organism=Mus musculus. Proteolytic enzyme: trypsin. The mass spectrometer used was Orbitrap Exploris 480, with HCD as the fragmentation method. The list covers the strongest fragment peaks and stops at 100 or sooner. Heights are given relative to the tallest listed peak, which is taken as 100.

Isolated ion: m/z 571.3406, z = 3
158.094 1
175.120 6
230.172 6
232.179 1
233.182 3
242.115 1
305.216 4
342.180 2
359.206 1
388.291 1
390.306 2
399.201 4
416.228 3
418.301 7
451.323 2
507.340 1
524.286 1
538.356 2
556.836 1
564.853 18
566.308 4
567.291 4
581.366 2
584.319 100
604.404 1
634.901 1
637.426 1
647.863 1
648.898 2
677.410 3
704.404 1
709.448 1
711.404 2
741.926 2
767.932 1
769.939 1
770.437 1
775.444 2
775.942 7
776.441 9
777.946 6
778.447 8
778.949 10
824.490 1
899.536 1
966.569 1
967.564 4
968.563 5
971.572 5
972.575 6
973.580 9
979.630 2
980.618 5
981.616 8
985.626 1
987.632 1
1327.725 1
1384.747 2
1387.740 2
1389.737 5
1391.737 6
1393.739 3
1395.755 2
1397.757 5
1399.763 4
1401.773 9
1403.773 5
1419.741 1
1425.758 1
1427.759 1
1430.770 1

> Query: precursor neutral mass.
(m/z − 1.00728) × 3 = 1711.000 Da.

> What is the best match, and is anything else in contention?
[TMTpro]-LYK[TMTpro]DPAGPSR (confidence 99%)

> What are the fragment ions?
158.09 y1-NH3
175.12 y1
242.12 int GPS
305.22 tag ion
342.18 y3-NH3
359.21 y3
390.31 a1
399.20 y4-NH3
416.23 y4
418.30 b1
507.34 b3^2
564.85 b4^2
566.31 y6-H2O
567.29 y6-NH3
581.37 b2
584.32 y6
647.86 y9^2
648.90 b6^2
677.41 b7^2
711.40 int YK[TMTpro]D

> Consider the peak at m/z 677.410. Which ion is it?
Assignment for m/z 677.410: b7^2, i.e. the first 7 residues (LYKDPAG), charge 2+.

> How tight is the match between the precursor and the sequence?
The calculated value is m/z 571.3377, and the resulting error is +5.0 ppm.

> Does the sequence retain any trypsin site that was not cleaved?
The missed-cleavage count is 1, with no cut after K3.

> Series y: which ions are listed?
y1, y3, y4, y6 and y9.